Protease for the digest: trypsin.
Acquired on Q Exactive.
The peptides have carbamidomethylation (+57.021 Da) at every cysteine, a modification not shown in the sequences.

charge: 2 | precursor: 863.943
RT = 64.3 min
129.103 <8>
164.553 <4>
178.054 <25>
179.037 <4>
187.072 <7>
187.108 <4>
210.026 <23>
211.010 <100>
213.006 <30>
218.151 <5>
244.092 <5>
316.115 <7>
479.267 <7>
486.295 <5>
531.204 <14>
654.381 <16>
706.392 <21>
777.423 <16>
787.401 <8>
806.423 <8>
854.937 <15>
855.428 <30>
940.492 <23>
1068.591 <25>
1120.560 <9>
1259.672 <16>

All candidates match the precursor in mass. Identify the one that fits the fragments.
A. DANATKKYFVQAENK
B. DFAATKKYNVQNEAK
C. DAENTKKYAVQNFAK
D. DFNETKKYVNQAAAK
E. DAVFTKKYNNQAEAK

DAENTKKYAVQNFAK (C).

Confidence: almost certain, 99%
Peak annotations: {"y1-H2O": 129.103, "b2": 187.072, "y2": 218.151, "internal EN": 244.092, "b3": 316.115, "y4": 479.267, "b5": 531.204, "y6": 706.392, "y7": 777.423, "b7": 787.401, "y14++": 806.423, "precursor-H2O++": 854.937, "precursor-NH3++": 855.428, "y8": 940.492, "y9": 1068.591, "b10": 1120.560}